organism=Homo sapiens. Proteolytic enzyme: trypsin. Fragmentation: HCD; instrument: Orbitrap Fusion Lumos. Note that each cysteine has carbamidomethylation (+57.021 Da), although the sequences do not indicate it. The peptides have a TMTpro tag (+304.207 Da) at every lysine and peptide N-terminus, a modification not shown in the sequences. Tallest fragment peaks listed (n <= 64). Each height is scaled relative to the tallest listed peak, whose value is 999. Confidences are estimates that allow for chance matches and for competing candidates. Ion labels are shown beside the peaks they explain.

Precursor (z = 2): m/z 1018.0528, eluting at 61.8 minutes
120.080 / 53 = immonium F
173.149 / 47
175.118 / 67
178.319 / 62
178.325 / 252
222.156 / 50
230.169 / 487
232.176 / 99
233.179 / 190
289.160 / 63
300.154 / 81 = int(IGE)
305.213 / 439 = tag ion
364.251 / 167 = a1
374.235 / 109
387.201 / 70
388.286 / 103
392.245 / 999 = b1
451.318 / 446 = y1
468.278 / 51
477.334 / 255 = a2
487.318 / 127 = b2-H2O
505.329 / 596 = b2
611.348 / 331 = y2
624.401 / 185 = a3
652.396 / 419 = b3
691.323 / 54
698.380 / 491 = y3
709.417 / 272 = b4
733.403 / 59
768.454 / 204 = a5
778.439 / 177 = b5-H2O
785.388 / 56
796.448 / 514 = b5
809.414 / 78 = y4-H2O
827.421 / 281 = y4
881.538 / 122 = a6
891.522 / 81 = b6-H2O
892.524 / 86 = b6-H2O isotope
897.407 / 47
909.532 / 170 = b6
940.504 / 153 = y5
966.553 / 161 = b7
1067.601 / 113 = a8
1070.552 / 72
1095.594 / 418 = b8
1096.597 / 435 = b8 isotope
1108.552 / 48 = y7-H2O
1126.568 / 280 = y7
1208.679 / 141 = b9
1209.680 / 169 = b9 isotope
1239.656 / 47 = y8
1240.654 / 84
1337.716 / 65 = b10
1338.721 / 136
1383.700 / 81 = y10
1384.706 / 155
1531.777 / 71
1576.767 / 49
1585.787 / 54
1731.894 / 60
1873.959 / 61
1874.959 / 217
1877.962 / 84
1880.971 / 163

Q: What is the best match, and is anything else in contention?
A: SLFGSIGEIESCK
Conf.: confident, 99%
Other possibilities: nothing close